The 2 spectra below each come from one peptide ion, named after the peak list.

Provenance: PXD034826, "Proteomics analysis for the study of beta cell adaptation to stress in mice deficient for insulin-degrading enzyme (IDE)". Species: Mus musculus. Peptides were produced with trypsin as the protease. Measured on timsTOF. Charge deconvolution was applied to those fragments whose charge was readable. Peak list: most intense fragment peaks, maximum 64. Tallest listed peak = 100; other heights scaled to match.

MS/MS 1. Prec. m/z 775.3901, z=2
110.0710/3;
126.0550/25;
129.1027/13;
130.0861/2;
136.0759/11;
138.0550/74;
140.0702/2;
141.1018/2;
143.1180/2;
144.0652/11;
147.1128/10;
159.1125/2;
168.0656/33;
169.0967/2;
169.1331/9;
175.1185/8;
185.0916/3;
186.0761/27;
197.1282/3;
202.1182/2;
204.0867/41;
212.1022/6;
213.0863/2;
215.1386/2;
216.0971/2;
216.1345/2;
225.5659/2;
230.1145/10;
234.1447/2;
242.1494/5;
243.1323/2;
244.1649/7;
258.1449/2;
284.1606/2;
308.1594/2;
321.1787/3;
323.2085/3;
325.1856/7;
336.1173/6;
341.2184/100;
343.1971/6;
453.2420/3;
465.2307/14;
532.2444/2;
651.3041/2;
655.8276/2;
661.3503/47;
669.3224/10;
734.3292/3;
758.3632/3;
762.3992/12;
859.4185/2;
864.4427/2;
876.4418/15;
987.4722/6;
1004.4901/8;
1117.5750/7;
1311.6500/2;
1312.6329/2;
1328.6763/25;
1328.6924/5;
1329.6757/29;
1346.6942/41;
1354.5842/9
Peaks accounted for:
ion	m/z
y1	147.1128
y2	234.1447
y3	321.1787
y5	465.2307
y7	661.3503
y8	762.3992
y9	876.4418
y11	1117.5750
b2	230.1145
b3	343.1971
y1-H2O	129.1027
y1-NH3	130.0861
y2-H2O	216.1345
y9-NH3	859.4185
y10-NH3	987.4722
b2-H2O	212.1022
b2-NH3	213.0863
b3-H2O	325.1856
b4-H2O	453.2420
b6-NH3	669.3224
a2	202.1182
HexNAc fragment oxonium	138.0550
HexNAc fragment oxonium	144.0652
HexNAc-2H2O oxonium	168.0656
HexNAc-H2O oxonium	186.0761
HexNAc oxonium	204.0867
Y0	1346.6942
PV-CO internal	169.1331
PV internal	197.1282
TL internal	215.1386
NT internal	216.0971
LQ internal	242.1494
Potential peptides:
- QTLQNTPVGSSSK plus O-linked sugar of composition HexNAc1 (+203.079 Da), site not determined (prob. 90%)

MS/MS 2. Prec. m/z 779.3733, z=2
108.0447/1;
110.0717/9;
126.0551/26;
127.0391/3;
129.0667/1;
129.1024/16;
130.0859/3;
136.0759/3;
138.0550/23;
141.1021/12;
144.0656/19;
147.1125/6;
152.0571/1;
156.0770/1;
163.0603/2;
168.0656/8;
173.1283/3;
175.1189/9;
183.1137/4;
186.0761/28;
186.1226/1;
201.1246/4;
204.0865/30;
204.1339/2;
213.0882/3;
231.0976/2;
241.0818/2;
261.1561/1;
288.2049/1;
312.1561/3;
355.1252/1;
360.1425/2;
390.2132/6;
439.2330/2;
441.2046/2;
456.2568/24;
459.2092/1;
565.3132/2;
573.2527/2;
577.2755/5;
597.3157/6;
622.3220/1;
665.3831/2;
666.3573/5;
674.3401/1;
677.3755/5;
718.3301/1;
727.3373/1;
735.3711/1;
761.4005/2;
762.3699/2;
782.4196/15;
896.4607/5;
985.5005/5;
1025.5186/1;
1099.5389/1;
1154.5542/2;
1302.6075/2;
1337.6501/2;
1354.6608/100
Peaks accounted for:
ion	m/z
y1	175.1189
y4	456.2568
y7	782.4196
y8	896.4607
y9	1025.5186
y10	1154.5542
b2	201.1246
b4	459.2092
b5	573.2527
y4-NH3	439.2330
b2-H2O	183.1137
b3-H2O	312.1561
b4-H2O	441.2046
a2	173.1283
HexNAc fragment oxonium	138.0550
HexNAc fragment oxonium	144.0656
HexNAc-2H2O oxonium	168.0656
HexNAc-H2O oxonium	186.0761
HexNAc oxonium	204.0865
Y0	1354.6608
TE-H2O internal	213.0882
TE internal	231.0976
TEE internal	360.1425
Potential peptides:
- VTEENPTQPPSR with O-linked sugar of composition HexNAc1 (+203.079 Da) (unlocalised) (prob. 90%)